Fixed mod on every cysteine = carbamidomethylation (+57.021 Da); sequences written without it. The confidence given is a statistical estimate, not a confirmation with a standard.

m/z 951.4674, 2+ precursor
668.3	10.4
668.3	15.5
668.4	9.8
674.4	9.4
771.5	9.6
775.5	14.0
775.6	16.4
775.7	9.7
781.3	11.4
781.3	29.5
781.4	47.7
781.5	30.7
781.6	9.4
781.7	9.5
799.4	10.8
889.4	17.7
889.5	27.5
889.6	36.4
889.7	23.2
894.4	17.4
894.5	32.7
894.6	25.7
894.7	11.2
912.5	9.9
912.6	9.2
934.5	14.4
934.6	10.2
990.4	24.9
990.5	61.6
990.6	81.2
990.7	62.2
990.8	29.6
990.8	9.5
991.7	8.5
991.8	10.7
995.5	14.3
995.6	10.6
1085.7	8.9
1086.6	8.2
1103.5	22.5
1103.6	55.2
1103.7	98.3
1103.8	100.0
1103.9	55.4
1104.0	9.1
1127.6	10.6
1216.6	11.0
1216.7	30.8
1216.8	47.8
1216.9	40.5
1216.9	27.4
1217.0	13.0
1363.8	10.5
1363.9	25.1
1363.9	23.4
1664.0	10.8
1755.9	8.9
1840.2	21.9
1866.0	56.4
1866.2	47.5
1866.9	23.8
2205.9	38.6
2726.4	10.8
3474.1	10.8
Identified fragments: y6 674.4, y7 775.6, y8 889.6, y9 990.6, y10 1103.8, y11 1216.8, y12 1363.9, b7 799.4, b8 912.5, b10 1127.6, b16 1755.9, y10-H2O 1085.7, y15-H2O 1664.0, b6-H2O 668.3, b7-H2O 781.4, b8-H2O 894.5, b9-H2O 995.5, a7 771.5
Ranked matches:
* YGTGCFILTNTGEEIVK (0.99)
Mass error: -2.0 ppm | Order taken from the database: Y1-C5, G12-V16

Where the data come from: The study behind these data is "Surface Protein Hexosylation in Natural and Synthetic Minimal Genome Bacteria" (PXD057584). Organisms in this study: Mycoplasmoides genitalium G37 and Mycoplasma mycoides subsp. capri str. GM12. Experimental condition: strain: JCVI-Syn3A; material: membrane-enriched cell fraction; genotype: synthetic minimal genome; medium: SP4 medium with 3 mg/mL maltose; time: stationary phase; extract: trypsin/Lys-C digest, C18 cleanup. Digestion protease: trypsin. Measurements were performed with LTQ Orbitrap Velos Pro as the instrument. MS2 resolution: low (0.5 m/z tolerance).